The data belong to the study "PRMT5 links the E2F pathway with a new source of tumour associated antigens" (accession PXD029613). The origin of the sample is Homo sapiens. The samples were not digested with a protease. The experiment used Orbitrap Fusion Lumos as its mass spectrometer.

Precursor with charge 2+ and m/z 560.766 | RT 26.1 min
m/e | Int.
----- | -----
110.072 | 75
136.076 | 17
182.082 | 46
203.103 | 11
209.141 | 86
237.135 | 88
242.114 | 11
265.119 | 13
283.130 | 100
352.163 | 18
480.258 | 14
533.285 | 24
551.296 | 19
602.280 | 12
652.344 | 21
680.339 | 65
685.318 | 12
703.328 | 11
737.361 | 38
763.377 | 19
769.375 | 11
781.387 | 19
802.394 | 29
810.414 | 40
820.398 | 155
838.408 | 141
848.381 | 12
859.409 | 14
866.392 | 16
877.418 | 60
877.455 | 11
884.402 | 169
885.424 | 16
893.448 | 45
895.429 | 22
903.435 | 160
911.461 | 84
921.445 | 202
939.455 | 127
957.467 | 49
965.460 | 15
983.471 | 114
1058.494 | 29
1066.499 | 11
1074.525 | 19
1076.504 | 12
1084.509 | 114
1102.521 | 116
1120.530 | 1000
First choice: HVDKAEGTTY [almost certain, 99%]
Modifications: none
Chemical formula: C48H73N13O18
Backbone bonds with an ion: 9 of 9
Fragment annotation: imm. H at 110.072, imm. Y at 136.076, y1 at 182.082, int TT at 203.103, a2 at 209.141, b2 at 237.135, y2-18 at 265.119, y2 at 283.130, b3 at 352.163, b4 at 480.258, b5-18 at 533.285, b5 at 551.296, a6 at 652.344, b6 at 680.339, b7 at 737.361, y7 at 769.375, a8 at 810.414, b8-18 at 820.398, b8 at 838.408, y8-18 at 866.392, y8 at 884.402, a9 at 911.461, b9-18 at 921.445, b9 at 939.455, y9-18 at 965.460, y9 at 983.471, precursor at 1120.530